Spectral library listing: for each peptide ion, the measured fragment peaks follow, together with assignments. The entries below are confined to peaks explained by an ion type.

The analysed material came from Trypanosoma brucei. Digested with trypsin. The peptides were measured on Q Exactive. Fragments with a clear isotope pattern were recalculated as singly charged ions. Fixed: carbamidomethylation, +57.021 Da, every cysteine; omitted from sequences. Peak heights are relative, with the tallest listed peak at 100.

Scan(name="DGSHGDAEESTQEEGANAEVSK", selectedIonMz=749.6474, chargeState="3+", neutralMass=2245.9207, peak_list={101.0714: (16, "Q immonium"), 102.0556: (43, "E immonium"), 110.0721: (14, "H immonium"), 129.1025: (18, "y1-H2O"), 147.1133: (11, "y1"), 186.0874: (8, "int(AN)"), 230.1132: (14, "int(TQ)"), 234.1447: (56, "y2"), 241.0826: (23, "int(EE-H2O)"), 258.1083: (21, "int(QE)"), 259.0941: (7, "int(EE)"), 333.2127: (32, "y3"), 385.1415: (4, "b8++"), 397.1462: (8, "b4"), 449.6606: (22, "b9++"), 462.2549: (12, "y4"), 533.2983: (14, "y5"), 569.1956: (6, "b6"), 640.2321: (11, "b7"), 647.3340: (28, "y6"), 718.3708: (7, "y7"), 769.2739: (60, "b8"), 775.3937: (92, "y8"), 898.3170: (100, "b9"), 904.4342: (54, "y9"), 967.3384: (38, "b10-H2O"), 985.3466: (30, "b10"), 1016.4609: (5, "y10-NH3"), 1033.4690: (32, "y10"), 1143.5182: (20, "y11-H2O")})
How sure: 99%

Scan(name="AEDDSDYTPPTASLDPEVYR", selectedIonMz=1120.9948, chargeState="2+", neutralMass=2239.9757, peak_list={136.0761: (4, "Y immonium"), 173.0922: (2, "a2"), 175.1191: (4, "y1"), 201.0878: (3, "b2"), 300.0840: (1, "int(DDS-H2O)"), 316.1147: (2, "b3"), 318.0935: (2, "int(DDS)"), 338.1812: (2, "y2"), 366.1316: (1, "int(SDY)"), 367.1984: (1, "int(PPTA)"), 431.1432: (2, "b4"), 433.1200: (3, "int(DDSD)"), 437.2521: (2, "y3"), 518.1705: (2, "b5"), 615.1891: (4, "b6-H2O"), 633.2021: (2, "b6"), 663.3466: (51, "y5"), 768.2698: (1, "a7"), 778.3741: (3, "y6"), 796.2592: (2, "b7"), 879.3043: (4, "b8-H2O"), 897.3067: (2, "b8"), 978.4875: (6, "y8"), 1049.5220: (2, "y9"), 1247.6323: (7, "y11"), 1326.6530: (1, "y12-H2O"), 1327.6755: (1, "y12-NH3"), 1344.6823: (100, "y12"), 1445.7307: (7, "y13")})
How sure: 99%

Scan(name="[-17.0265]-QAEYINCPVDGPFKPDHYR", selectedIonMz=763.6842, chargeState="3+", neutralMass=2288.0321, peak_list={102.0552: (7, "E immonium"), 110.0717: (8, "H immonium"), 120.0812: (12, "F immonium"), 133.0435: (3, "C(cam) immonium"), 136.0759: (100, "Y immonium"), 155.0822: (5, "a2"), 169.1339: (8, "int(PV-CO)"), 175.1188: (13, "y1"), 183.0765: (3, "b2"), 197.1278: (3, "int(PV)"), 228.1350: (4, "int(IN)"), 275.0809: (10, "int(NC)"), 293.1121: (5, "int(EY)"), 312.1195: (14, "b3"), 312.1547: (8, "int(PVD)"), 447.1875: (10, "a4"), 475.1819: (13, "b4"), 475.2436: (20, "y3"), 616.2981: (3, "y10++"), 687.3215: (28, "y5"), 851.3903: (25, "y14++"), 907.9390: (3, "y15++"), 1059.5308: (8, "y8"), 1116.5604: (20, "y9"), 1231.5819: (8, "y10"), 1409.6866: (8, "y12-H2O"), 1427.7021: (54, "y12"), 1587.7375: (15, "y13"), 1684.7604: (4, "y14-NH3")})
How sure: 99%